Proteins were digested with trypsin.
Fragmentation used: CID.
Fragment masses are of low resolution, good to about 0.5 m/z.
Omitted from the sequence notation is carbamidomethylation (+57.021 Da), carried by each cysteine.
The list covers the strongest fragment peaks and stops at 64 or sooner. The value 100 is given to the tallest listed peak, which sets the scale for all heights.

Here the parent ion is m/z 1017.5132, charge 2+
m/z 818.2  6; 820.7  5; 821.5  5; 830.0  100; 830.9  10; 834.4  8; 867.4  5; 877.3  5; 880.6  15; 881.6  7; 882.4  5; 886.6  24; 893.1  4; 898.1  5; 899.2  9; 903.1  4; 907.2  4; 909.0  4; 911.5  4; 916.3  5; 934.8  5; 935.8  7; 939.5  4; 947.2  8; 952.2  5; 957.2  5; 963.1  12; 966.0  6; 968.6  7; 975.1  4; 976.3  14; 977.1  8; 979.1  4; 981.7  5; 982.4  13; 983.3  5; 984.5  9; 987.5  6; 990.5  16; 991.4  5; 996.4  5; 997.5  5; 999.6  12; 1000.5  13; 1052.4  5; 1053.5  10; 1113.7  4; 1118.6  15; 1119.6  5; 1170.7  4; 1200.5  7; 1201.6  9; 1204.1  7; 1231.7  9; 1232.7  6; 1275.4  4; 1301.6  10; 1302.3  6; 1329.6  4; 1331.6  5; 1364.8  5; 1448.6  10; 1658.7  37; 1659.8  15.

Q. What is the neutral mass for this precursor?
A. 2033.012 Da, which is the difference m/z − 1.00728 multiplied by 2.

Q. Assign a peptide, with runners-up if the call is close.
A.
1. YVIPLFTFADLDASGNYK, 99%

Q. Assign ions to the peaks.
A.
y(8) 867.4
y(9) 982.4
y(10) 1053.5
y(11) 1200.5
y(12) 1301.6
y(13) 1448.6
y(15) 1658.7
y(15)^2 830.0
y(16)^2 886.6
b(7) 834.4
y(9)+i 983.3
y(15)+i 1659.8

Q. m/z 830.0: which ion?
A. The ion observed at m/z 830.0 is y(15)^2. It represents the last 15 residues (PLFTFADLDASGNYK), charge 2+.

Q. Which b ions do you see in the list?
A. b7.

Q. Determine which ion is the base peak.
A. m/z 830.0 is due to y(15)^2, that is, the last 15 residues (PLFTFADLDASGNYK), charge 2+.

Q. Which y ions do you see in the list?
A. y8, y9, y10, y11, y12, y13, y15 and y16.